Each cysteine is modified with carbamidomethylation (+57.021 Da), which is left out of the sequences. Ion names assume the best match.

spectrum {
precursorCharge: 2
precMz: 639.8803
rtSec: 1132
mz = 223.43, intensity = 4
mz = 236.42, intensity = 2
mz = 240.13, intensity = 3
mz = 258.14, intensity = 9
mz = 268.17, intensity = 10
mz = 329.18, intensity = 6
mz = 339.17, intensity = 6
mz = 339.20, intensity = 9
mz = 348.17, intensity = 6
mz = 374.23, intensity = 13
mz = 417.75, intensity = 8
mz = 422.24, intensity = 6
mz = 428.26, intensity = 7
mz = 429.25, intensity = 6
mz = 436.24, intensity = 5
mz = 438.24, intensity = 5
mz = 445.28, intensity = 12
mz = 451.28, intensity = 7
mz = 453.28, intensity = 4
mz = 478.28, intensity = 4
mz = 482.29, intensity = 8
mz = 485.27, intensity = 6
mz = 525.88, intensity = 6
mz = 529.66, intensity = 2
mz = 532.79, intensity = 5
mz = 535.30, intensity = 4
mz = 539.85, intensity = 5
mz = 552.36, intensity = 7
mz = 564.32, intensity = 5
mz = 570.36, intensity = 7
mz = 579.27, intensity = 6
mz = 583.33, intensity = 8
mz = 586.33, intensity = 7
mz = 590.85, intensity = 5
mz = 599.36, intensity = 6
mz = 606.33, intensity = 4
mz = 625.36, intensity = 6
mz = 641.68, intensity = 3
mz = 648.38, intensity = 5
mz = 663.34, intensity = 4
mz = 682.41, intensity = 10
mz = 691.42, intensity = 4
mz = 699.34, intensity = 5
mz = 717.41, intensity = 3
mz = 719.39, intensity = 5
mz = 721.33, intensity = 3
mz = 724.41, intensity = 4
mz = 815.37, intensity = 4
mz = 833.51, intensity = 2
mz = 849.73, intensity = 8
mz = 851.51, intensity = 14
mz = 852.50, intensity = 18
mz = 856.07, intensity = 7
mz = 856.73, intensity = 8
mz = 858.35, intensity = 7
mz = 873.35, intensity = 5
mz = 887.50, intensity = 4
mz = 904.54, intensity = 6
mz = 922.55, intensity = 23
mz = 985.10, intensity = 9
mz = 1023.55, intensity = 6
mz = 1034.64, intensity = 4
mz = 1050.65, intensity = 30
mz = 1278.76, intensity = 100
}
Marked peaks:
- y4, 374.23
- y5 +A, 445.28
- y9, 851.51
- y10 +A, 922.55
- y11 +K, 1050.65
- b4, 428.26
- b5 +G, 485.27
- b8 2+ +IVH, 417.75
- b3-H2O, 339.20
- b9-H2O, 887.50
- prec, 1278.76
Candidate: VEKAGIVHAGIGK (firm, 99%)
Modifications: none
Formula: C57H99N17O16
Bond coverage: 6 of 12
Species: Caulobacter vibrioides

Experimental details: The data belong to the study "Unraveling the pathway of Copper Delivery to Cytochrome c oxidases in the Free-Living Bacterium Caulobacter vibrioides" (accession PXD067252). The material is from Caulobacter vibrioides NA1000. Conditions of this sample: strain: NA1000; material: whole cells. The proteins were cleaved with trypsin. Spectra were acquired on timsTOF Pro.